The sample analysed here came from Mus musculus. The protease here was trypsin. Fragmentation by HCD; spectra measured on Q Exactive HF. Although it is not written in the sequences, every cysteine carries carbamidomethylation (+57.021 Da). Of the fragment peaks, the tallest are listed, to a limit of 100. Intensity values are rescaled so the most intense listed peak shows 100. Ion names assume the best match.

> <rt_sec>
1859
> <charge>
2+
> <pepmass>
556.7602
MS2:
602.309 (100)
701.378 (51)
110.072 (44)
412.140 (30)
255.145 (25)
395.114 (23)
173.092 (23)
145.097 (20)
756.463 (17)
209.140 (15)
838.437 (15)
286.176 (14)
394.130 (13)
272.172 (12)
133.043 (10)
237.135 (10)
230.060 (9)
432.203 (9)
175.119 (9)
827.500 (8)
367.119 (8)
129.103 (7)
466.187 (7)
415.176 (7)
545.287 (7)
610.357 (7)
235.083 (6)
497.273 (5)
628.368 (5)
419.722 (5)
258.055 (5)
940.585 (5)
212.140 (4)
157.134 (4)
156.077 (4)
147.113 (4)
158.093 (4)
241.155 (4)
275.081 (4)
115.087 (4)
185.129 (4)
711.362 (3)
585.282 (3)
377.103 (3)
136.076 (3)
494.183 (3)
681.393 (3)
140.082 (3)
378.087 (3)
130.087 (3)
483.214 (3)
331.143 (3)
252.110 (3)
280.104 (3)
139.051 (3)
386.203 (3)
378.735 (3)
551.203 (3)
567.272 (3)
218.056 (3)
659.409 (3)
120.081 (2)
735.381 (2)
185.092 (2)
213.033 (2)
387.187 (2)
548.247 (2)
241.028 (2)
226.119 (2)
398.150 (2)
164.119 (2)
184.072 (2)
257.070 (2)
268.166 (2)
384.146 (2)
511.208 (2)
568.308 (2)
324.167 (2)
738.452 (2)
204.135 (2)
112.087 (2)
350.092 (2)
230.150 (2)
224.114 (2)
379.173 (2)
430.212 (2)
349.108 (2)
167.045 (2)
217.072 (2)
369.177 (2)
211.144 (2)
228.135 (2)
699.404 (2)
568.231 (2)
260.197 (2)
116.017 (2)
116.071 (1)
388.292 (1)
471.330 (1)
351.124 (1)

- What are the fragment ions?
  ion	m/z
y1+	175.119
y2+	272.172
y3+	432.203
y4+	545.287
y5+	602.309
y6+	701.378
y7+	838.437
y7++	419.722
b2+	275.081
b3+	412.140
b4+	511.208
b5+	568.231
y1-NH3+	158.093
y2-NH3+	255.145
y3-NH3+	415.176
y5-NH3+	585.282
b2-H2O+	257.070
b2-NH3+	258.055
b3-H2O+	394.130
b3-NH3+	395.114
b4-NH3+	494.183
b5-NH3+	551.203
a1+	133.043
a3+	384.146
a4+	483.214
prec-NH3++	548.247
internal-HV-CO	209.140
internal-NH-CO	224.114
internal-HV	237.135
internal-NH	252.110
internal-GLC	331.143
internal-VGLC	430.212
immonium H	110.072
immonium R-NH3	112.087

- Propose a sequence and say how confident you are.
  CNHVGLCPR
Reliability: high
Other candidates: none in contention

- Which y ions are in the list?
  y1, y2, y3, y4, y5, y6 and y7.

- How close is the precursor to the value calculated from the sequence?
  m/z calculated: 556.7580. Resulting error: +3.9 ppm.

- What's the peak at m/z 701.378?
  The signal at m/z 701.378 is annotated y6+: the last 6 residues (VGLCPR), charge 1+.